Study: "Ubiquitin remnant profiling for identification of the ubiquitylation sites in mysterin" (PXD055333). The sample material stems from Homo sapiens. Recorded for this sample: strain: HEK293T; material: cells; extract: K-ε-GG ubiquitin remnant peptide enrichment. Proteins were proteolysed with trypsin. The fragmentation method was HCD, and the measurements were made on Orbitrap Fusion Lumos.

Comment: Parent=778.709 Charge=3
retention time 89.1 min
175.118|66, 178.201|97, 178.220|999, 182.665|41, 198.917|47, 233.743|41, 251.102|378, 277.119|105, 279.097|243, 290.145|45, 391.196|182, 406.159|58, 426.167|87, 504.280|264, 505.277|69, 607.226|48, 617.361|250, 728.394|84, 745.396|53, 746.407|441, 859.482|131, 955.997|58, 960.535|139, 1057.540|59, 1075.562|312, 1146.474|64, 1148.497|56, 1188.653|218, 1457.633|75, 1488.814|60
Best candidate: DYFEEYGK(gg)IDTIEIITDR, secure, 99%
Theoretical neutral mass: 2333.1063 Da | Cleavages seen: 12 of 17 | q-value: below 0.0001 | From protein: Heterogeneous nuclear ribonucleoproteins A2/B1 (HNRNPA2B1, P22626)
Peak annotations:
746.407  y6
251.102  a2
1075.562  y9
504.280  y4
617.361  y5
279.097  b2
1188.653  y10
391.196  y3
960.535  y8
859.482  y7
277.119  int. FE
426.167  b3
728.394  y6-H2O
1457.633  b11-H2O
175.118  y1
1146.474  b8
1057.540  y9-H2O
406.159  int. FEE
290.145  y2